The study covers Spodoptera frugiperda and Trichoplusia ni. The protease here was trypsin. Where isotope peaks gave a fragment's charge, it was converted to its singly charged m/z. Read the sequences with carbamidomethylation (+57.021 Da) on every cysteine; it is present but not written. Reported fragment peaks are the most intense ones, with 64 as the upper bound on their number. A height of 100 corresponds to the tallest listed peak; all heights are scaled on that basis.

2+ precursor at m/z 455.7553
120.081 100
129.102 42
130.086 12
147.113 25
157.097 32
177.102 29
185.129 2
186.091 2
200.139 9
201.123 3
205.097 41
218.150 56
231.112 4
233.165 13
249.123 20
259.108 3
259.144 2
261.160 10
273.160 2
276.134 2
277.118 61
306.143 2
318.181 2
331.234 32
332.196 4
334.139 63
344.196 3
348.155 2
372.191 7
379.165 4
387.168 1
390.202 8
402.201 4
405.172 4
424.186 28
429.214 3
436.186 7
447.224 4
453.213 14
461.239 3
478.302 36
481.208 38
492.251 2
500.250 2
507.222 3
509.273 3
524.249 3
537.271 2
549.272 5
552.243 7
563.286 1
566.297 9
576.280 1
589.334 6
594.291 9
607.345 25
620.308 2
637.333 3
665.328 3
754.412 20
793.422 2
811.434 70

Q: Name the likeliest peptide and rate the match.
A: VGFEFIAK (high, 99%)

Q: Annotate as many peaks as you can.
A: immonium F (120.081), a2 (129.102), y1-17 (130.086), y1 (147.113), b2 (157.097), internal GF-28 (177.102), internal IA (185.129), y2-18 (200.139), y2-17 (201.123), internal GF (205.097), y2 (218.150), internal FI-28 (233.165), internal FE-28 (249.123), internal FE-18 (259.108), internal FI (261.160), internal FE (277.118), y3 (331.234), internal FIA (332.196), internal GFE (334.139), internal EFI-18 (372.191), internal EFI (390.202), internal FEF (424.186), internal EFIA (461.239), y4 (478.302), internal GFEF (481.208), internal FEFI (537.271), y5-18 (589.334), y5 (607.345), y6 (754.412), y7-18 (793.422), y7 (811.434)

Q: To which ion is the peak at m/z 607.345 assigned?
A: The peak at m/z 607.345 is assigned to y5, which represents the last 5 residues (EFIAK), charge 1+.